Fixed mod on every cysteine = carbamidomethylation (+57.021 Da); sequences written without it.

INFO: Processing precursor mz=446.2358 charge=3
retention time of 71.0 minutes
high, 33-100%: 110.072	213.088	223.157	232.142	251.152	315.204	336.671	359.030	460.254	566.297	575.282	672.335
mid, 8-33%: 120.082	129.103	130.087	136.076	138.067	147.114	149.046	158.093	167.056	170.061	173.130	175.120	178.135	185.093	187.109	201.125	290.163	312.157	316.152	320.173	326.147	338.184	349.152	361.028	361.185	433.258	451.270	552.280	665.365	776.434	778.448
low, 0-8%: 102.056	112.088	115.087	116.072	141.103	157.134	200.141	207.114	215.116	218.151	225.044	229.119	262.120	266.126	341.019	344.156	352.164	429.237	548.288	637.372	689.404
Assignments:
102.06: imm E
110.07: imm H
112.09: imm R-NH3
158.09: y1-NH3
173.13: int(IS-CO)
175.12: y1
185.09: int(PD-CO)
201.13: int(IS)
213.09: int(PD)
215.12: y2-NH3
223.16: a2
229.12: int(ID)
232.14: y2
251.15: b2
312.16: int(DVP)
316.15: int(SID)
320.17: b3-H2O
336.67: y6(2+)
338.18: b3
344.16: y3-NH3
361.19: y3
429.24: int(ISID)
433.26: b4-H2O
451.27: b4
460.25: y4
548.29: b5-H2O
566.30: b5
575.28: y5
637.37: a6
665.37: b6
672.34: y6
Interpretation: HISIDVPDVEGR
Chance of being right: 0.99
PTMs: none
Theoretical neutral mass: 1335.6783 Da
Intensity explained: 71%
Bonds covered: 10 of 11
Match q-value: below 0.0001
From protein: AAA family ATPase (AFG3, Q5AJC2)
Protein's organism: Candida albicans

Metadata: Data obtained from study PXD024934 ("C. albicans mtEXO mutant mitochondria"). The origin of the sample is Candida albicans. Recorded for this sample: material: isolated mitochondria; extract: FASP trypsin digest. Digestion of the proteins employed trypsin. The peptide ions were fragmented by HCD; the mass spectrometer was LTQ Orbitrap Elite.